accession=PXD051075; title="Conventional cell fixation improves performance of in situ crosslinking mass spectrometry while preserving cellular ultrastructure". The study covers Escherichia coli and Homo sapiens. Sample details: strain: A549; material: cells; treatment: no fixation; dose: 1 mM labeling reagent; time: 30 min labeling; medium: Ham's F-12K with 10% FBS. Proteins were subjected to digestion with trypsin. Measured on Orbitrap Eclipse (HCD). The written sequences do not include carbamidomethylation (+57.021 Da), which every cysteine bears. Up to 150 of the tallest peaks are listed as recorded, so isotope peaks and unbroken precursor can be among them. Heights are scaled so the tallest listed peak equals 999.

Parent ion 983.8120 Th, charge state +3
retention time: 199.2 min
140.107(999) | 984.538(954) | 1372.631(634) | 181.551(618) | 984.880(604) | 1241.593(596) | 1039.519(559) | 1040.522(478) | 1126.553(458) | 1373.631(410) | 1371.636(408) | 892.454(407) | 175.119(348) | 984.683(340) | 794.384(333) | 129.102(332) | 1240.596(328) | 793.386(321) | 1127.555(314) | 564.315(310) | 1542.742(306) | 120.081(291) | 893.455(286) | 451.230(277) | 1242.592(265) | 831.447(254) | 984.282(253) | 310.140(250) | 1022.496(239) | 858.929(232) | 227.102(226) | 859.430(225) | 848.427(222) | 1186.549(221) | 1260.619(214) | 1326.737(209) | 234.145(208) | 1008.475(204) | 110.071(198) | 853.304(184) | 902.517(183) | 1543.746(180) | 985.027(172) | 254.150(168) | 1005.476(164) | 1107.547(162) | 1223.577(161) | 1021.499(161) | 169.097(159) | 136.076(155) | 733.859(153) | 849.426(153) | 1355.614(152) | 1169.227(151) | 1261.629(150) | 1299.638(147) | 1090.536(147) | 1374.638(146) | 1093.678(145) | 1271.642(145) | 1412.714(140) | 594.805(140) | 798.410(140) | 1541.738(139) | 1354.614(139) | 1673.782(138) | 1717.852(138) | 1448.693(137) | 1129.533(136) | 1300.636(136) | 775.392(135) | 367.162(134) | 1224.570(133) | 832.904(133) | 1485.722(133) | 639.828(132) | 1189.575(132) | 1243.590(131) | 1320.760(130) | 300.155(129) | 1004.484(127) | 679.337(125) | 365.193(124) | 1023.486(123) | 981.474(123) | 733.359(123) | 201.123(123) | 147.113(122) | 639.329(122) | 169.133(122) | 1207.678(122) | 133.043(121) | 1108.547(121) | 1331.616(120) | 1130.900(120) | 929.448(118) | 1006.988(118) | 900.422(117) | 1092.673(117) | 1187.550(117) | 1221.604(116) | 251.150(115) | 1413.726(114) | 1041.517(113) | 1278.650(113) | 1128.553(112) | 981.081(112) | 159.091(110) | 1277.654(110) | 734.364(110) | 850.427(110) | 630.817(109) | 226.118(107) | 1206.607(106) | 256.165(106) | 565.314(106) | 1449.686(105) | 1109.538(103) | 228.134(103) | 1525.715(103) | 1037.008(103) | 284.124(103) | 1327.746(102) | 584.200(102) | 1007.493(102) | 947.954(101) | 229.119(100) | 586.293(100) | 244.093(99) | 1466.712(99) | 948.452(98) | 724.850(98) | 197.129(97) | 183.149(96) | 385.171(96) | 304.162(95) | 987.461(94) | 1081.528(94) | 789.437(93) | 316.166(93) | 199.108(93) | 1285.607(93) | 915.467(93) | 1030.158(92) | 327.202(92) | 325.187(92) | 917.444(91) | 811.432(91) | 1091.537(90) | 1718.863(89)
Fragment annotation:
  110.071 Imm-H
  120.081 Imm-F
  175.119 y1
  201.123 int IS
  226.118 y3 2+
  228.134 b2
  229.119 int DI
  256.165 int K(+56.03)A
  304.162 y2
  365.193 b3
  451.230 y3
  564.315 y4
  565.314 y4 iso1
  594.805 b11-H2O 2+
  630.817 b12-NH3 2+
  639.329 b12 2+
  639.828 b12 2+ iso1
  679.337 y5
  724.850 b14-NH3 2+
  733.359 b14 2+
  733.859 y12-H2O 2+
  734.364 y12-H2O 2+ iso1
  793.386 y6
  848.427 b8
  849.426 b8 iso1
  850.427 b8 iso2
  892.454 y7
  893.455 y7 iso1
  917.444 b9-H2O
  1004.484 b10-H2O
  1021.499 y8-H2O
  1022.496 b10
  1039.519 y8
  1040.522 y8 iso1
  1041.517 y8 iso2
  1126.553 y9
  1127.555 y9 iso1
  1128.553 y9 iso2
  1189.575 b11-NH3
  1206.607 b11
  1223.577 y10-NH3
  1224.570 y10-NH3 iso1
  1240.596 y10
  1241.593 b23-NH3 2+
  1260.619 b12-NH3
  1261.629 b12-NH3 iso1
  1277.654 b12
  1278.650 b12 iso1
  1354.614 y11-NH3
  1355.614 y11-NH3 iso1
  1371.636 y11
  1372.631 y11 iso1
  1373.631 y11 iso2
  1374.638 y11 iso3
  1448.693 b14-NH3
  1449.686 b14-NH3 iso1
  1466.712 y12-H2O
  1541.738 y13
Plausible peptides:
- QVHPDTGISSK(+56.03)AMGIMNSFVNDIFER (good)
PTMs: propionylation on K11
Error: -0.6 ppm
Share of listed intensity explained: 43%
Backbone bonds with an ion: 19 of 25
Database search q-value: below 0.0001
Measured neutral mass: 2948.414 Da
Order not shown by the fragments: Q1-V2, P4-I8